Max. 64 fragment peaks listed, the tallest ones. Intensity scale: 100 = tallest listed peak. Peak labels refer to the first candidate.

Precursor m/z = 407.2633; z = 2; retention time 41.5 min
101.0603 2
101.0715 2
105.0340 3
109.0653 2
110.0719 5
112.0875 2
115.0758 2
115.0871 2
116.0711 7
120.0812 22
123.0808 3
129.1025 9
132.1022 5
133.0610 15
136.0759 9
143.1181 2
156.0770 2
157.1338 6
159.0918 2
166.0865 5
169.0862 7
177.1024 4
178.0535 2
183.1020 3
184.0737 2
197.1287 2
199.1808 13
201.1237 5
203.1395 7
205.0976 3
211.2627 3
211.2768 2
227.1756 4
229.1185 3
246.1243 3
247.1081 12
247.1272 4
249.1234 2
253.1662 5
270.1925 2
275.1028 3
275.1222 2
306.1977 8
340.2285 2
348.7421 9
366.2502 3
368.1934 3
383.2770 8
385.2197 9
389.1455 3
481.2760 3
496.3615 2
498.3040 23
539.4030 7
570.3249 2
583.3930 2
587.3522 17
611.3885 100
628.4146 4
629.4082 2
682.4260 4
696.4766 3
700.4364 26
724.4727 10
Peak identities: 112.0875 is immonium R-NH3 | 132.1022 is y1 | 203.1395 is y2 | 253.1662 is b2-NH3 | 270.1925 is b2 | 306.1977 is b5++ | 366.2502 is b3-NH3 | 383.2770 is b3 | 496.3615 is b4 | 498.3040 is internal-RLLD | 583.3930 is a5 | 611.3885 is b5 | 682.4260 is b6 | 700.4364 is y6
ID: LRLLDAI
Posterior probability: 0.35
Other candidates: LRILDAL (prob. 0.30); LRILDAI (prob. 0.30)
The I/L forms fit the peaks equally well.

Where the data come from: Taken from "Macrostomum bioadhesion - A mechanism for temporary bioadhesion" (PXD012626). The sample derives from Macrostomum lignano. Sample details: strain: DV1; material: tail tissue; extract: deglycosylated. The enzyme used for digestion was Lys-N. Tandem mass spectra were obtained on Q Exactive by means of HCD fragmentation.